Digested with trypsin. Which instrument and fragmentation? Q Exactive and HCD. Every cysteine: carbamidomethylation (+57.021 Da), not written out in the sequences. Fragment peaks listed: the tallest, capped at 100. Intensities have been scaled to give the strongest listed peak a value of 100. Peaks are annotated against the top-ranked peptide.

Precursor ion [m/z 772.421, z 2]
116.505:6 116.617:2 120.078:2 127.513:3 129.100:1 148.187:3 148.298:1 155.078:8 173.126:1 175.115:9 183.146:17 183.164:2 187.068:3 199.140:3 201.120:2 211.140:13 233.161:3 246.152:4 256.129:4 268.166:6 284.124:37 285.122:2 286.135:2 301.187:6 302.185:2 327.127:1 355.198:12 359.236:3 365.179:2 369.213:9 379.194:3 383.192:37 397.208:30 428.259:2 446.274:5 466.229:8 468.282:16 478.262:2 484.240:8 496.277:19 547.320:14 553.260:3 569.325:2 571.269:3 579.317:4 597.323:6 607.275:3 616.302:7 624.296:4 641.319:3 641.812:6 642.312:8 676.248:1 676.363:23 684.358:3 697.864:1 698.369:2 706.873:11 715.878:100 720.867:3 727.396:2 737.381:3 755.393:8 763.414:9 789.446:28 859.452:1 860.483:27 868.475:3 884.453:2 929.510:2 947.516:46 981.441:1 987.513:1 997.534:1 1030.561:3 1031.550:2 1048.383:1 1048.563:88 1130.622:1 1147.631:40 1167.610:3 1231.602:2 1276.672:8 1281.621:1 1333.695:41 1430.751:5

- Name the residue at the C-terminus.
  Arginine (R).

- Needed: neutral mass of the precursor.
  Evaluating 2 × (m/z − 1.00728) gives 1542.827 Da.

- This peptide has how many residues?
  Residue count: 15.

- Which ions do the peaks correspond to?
  y3 +LAR 359.24
y4 +S 446.27
y5 +T 547.32
y6 +E 676.36
y7 +I 789.45
y8 +A 860.48
y9 +S 947.52
y10 +T 1048.56
y11 +V 1147.63
y12 +E 1276.67
y13 +G 1333.70
y14 +P 1430.75
y14^2 715.88
b3 +LPG 268.17
b4 +E 397.21
b5 +V 496.28
b6 +T 597.32
b7 +S 684.36
b8 +A 755.39
b9 +I 868.48
y4-18 428.26
y9-18 929.51
y10-18 1030.56
y14-18^2 706.87
b4-18 379.19
b5-18 478.26
b6-18 579.32
b8-18 737.38
a4 369.21
a5 468.28
a8 727.40
prec-18^2 763.41
internal PGE 284.12
internal PGEV 383.19
internal PGEVT 484.24
internal PGEVTS 571.27

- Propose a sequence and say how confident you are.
  1. LPGEVTSAIETSLAR - almost certain

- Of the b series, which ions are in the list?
  b3, b4, b5, b6, b7, b8 and b9.